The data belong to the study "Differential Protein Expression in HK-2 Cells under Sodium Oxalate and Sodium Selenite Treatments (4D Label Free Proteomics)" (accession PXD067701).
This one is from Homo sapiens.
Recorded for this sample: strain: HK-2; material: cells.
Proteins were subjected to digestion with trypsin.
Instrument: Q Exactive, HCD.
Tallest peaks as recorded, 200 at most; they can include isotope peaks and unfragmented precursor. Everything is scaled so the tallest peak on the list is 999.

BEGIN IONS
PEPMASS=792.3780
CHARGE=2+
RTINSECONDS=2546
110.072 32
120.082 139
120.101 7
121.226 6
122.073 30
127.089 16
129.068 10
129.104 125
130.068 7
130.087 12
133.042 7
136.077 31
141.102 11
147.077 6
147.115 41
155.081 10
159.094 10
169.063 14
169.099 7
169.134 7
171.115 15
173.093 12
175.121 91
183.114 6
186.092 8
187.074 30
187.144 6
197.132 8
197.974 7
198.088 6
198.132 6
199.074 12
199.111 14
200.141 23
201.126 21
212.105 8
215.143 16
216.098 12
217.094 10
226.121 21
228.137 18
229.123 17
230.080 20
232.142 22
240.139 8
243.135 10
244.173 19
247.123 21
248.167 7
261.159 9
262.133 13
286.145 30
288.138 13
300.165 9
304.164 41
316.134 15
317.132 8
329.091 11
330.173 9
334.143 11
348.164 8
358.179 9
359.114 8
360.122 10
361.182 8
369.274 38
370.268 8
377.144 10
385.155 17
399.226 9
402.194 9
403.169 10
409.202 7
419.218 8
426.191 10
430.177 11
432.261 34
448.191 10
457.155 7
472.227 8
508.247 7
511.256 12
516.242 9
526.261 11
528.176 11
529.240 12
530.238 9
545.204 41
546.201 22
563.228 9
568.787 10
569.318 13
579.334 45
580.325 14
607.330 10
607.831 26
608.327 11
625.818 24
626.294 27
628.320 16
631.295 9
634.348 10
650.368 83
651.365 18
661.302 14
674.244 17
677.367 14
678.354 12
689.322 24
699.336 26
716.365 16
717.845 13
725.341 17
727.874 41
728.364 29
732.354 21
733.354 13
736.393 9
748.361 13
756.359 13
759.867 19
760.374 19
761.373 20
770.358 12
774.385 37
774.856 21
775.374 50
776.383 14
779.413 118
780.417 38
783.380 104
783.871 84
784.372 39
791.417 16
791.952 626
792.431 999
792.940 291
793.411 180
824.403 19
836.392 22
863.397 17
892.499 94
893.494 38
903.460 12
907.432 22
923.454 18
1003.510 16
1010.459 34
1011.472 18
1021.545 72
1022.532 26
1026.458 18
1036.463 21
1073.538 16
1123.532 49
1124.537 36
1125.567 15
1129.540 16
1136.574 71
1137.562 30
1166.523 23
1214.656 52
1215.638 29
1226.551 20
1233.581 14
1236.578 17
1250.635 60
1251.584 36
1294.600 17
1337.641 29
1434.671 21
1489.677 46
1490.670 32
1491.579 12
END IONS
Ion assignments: y1 175.121 | y2 304.164 | y3 432.261 | y4 579.334 | y5 650.368 | y6 779.413 | y7 892.499 | y8 1021.545 | y9 1136.574 | y9(2+) 568.787 | y10(2+) 625.818 | b2 187.074 | b3 334.143 | b4 448.191 | y10-NH3 1233.581 | b2-H2O 169.063 | b3-H2O 316.134 | b4-H2O 430.177 | b5-H2O 545.204 | b6-H2O 674.244 | parent-H2O(2+) 783.380 | parent-NH3(2+) 783.871 | imm. F 120.082 | y5 iso1 651.365 | y6 iso1 780.417 | parent-NH3(2+) iso1 784.372
Assignment: EGFNDELEAFKER, 99%
Modified residues: none; Intensity explained: 21%; Bond coverage: 11 of 12; Cleavage: one end was not made by the enzyme; Order not fixed by the main ion series: E1-G2